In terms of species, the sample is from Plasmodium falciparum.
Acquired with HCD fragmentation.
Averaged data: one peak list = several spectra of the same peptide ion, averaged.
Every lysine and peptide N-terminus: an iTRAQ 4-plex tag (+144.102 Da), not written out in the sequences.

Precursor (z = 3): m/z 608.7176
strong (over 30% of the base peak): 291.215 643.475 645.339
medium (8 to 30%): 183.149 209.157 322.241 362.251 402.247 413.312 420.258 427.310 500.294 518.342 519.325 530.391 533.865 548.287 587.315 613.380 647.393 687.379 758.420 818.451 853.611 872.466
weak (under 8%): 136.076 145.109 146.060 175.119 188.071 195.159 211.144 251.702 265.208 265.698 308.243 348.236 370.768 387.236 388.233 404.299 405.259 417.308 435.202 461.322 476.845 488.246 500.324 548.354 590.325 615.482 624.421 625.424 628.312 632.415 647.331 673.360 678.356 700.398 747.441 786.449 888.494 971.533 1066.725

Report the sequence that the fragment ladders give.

Precursor neutral mass is 1823.131 Da (m/z 608.7176, charge state 3+).

y series, C-terminal residue first, counted from water plus a proton (19.018):
y1 175.119: +156.101 = R
y3 435.202: +260.083 = a gap consistent with E + M
y4 548.287: +113.085 = L/I
y5 645.339: +97.052 = P
y6 758.420: +113.081 = L/I
y7 872.466: +114.046 = N
y8 971.533: +99.067 = V
Gap from the last y ion to MH+: 852.61 = a gap that this step does not resolve

b ions in order from the N-terminus, measured from a proton (1.007):
b1 417.308: +416.301 = K(+144.10) with the terminal +144.10
b2 530.391: +113.083 = L/I
b3 643.475: +113.084 = L/I
b5 853.611: +210.136 = a gap consistent with L/I + P
b7 1066.725: +213.114 = a gap consistent with G + R, or N + V

That gives KLL[210.136]VNLPL[260.083]R; these steps do not settle the rest. Each L may be isoleucine.

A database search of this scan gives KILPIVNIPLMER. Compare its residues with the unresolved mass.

The gap of 210.136 is PI, calculated 210.137.
The gap of 260.083 is ME, calculated 260.083.
Whole peptide: calculated 1823.131 Da, measured 1823.131.

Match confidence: firm
Explained peaks: [(645.339, "y5"), (643.475, "b3"), (533.865, "b7++"), (853.611, "b5"), (872.466, "y7"), (322.241, "b3++"), (427.310, "b5++"), (362.251, "b4-NH3++"), (209.157, "b1++"), (548.287, "y4"), (183.149, "internal LP-CO"), (758.420, "y6"), (530.391, "b2"), (145.109, "cleaved tag"), (435.202, "y3"), (628.312, "y5-NH3"), (370.768, "b4++"), (971.533, "y8"), (265.698, "b2++"), (175.119, "y1"), (476.845, "b6++"), (211.144, "internal LP"), (1066.725, "b7"), (417.308, "b1"), (615.482, "a3")]